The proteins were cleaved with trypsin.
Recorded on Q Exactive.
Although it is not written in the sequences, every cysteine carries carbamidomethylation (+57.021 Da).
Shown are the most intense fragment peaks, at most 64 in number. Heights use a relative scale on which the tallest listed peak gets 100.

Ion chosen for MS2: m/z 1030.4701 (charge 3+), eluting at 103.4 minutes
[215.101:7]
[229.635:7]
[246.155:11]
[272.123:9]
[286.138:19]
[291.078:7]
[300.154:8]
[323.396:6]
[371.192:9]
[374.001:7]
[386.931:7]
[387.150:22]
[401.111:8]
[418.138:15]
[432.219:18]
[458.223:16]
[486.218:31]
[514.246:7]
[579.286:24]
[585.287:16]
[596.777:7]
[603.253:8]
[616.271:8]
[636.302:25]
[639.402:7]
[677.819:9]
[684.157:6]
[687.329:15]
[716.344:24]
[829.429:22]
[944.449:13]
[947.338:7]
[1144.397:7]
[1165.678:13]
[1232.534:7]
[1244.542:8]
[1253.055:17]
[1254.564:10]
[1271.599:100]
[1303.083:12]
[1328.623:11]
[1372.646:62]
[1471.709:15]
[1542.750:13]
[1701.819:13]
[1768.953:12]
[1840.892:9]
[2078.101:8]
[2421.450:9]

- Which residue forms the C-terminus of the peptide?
  Arginine [R].

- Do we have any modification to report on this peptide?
  No, none to report.

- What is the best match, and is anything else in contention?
  AEADVVCQEINCGTAVTPTEDLHFGEAR (99%)

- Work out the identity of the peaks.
  215.101 (int(DV)) | 246.155 (y2+) | 272.123 (b3+) | 286.138 (int(ADV)) | 300.154 (int(TPT)) | 371.192 (int(QEI)) | 387.150 (b4+) | 418.138 (int(CQE)) | 432.219 (y4+) | 458.223 (a5+) | 486.218 (b5+) | 579.286 (y5+) | 585.287 (b6+) | 636.302 (y11++) | 677.819 (y12-H2O++) | 716.344 (y6+) | 829.429 (y7+) | 944.449 (y8+) | 1244.542 (y22-NH3++) | 1253.055 (y22++) | 1254.564 (y11-NH3+) | 1271.599 (y11+) | 1372.646 (y12+) | 1471.709 (y13+) | 1542.750 (y14+)

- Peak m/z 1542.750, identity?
  m/z 1542.750 is labelled y14+, which refers to the last 14 residues (AVTPTEDLHFGEAR), charge 1+.

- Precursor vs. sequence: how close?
  The computed m/z is 1030.4695; the error is therefore +0.6 ppm.